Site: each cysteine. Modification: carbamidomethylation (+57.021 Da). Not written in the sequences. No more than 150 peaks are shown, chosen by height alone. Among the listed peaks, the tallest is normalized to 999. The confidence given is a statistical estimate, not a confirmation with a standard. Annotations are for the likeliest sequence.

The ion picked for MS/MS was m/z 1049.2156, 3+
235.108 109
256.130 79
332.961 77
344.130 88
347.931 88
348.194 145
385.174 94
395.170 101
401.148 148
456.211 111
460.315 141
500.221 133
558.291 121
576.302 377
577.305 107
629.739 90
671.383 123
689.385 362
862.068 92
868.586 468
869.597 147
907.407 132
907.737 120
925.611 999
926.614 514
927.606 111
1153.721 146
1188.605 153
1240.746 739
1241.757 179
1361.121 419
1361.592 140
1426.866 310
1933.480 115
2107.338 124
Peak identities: 460.315 y4, 868.586 y8, 925.611 y9 +G, 1153.721 y11 +DL, 1240.746 y12 +S, 1426.866 y14 +SV, 235.108 b2 +SF, 348.194 b3 +L, 576.302 b5 +LD, 689.385 b6 +L, 1188.605 b11, 558.291 b5-H2O, 671.383 b6-H2O, 344.130 int. PMD, 401.148 int. PMGD, 500.221 int. PMGDV, 577.305 b5 iso1, 869.597 y8 iso1, 926.614 y9 iso1, 1241.757 y12 iso1
Assignment: SFLLDLPMGDVPMDGMSVSDLGPVVLSLLK (confidence 90%)
Monoisotopic mass: 3144.6161 Da
Backbone bonds with an ion: 11 of 29
Source protein: NmrA-like family domain-containing protein 1 (Nmral1, Q8K2T1)
Species: Mus musculus
Residues whose order the peaks leave open: S1-F2, L4-D5, P7-V11, P12-M16, S17-V18, D20-L21, P23-L26, S27-K30

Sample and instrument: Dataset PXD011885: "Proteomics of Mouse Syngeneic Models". Derived from Mus musculus. The sample: strain: A20; tumor type: B cell lymphoma; extract: membrane-enriched fraction. Proteolysis was carried out with trypsin. Precursors were fragmented using HCD; instrument: Q Exactive.